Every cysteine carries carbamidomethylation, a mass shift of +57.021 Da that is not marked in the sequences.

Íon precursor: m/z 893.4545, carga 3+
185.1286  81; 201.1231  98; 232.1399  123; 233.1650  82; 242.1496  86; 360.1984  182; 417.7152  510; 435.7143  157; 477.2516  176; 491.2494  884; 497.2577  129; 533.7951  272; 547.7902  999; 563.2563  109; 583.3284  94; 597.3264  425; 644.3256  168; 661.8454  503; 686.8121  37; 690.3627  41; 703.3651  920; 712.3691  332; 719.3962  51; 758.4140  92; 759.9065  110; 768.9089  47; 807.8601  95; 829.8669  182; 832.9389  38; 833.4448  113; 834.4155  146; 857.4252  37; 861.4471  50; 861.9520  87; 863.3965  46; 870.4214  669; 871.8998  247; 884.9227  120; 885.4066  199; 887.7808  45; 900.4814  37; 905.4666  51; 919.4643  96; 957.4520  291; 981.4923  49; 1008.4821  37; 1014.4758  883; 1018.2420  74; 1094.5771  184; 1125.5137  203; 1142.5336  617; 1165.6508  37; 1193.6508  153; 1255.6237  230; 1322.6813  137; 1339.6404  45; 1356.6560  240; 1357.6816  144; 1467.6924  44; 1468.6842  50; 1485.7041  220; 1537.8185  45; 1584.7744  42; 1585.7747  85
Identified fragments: 232.1399 = y2, 360.1984 = y3, 497.2577 = y4, 644.3256 = y5, 870.4214 = y7, 435.7143 = y7²⁺, 957.4520 = y8, 1014.4758 = y9, 1142.5336 = y10, 1255.6237 = y11, 1356.6560 = y12, 1485.7041 = y13, 1584.7744 = y14, 719.3962 = b7, 834.4155 = b8, 417.7152 = b8²⁺, 981.4923 = b9, 491.2494 = b9²⁺, 1094.5771 = b10, 547.7902 = b10²⁺, 1193.6508 = b11, 597.3264 = b11²⁺, 1322.6813 = b12, 661.8454 = b12²⁺, 712.3691 = b13²⁺, 768.9089 = b14²⁺, 832.9389 = b15²⁺, 861.4471 = b16²⁺, 1125.5137 = y10-NH3, 563.2563 = y10-NH3²⁺, 1339.6404 = y12-NH3, 1467.6924 = y13-H2O, 1468.6842 = y13-NH3, 703.3651 = b13-H2O²⁺, 759.9065 = b14-H2O²⁺, 1165.6508 = a11, 887.7808 = precursor-NH3³⁺, 242.1496 = int. LQ, 861.9520 = b16²⁺ iso1
ID: RPLGSAHDFLVETLQGSPEFHQGR - 99%
Modifications: none
Elemental formula: C118H180N36O36
Error: +2.1 ppm
Intensity explained: 80%
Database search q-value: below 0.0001
Measured neutral mass: 2677.342 Da
Stretches of unproven order: R1-H7, P18-E19, G23-R24

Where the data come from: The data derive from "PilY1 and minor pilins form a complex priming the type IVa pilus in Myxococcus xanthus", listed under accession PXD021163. The sample material stems from Myxococcus xanthus DK 1622. Recorded for this sample: strain: DK1622 derivative. The peptides result from digestion with trypsin. The measurements were made on Q Exactive.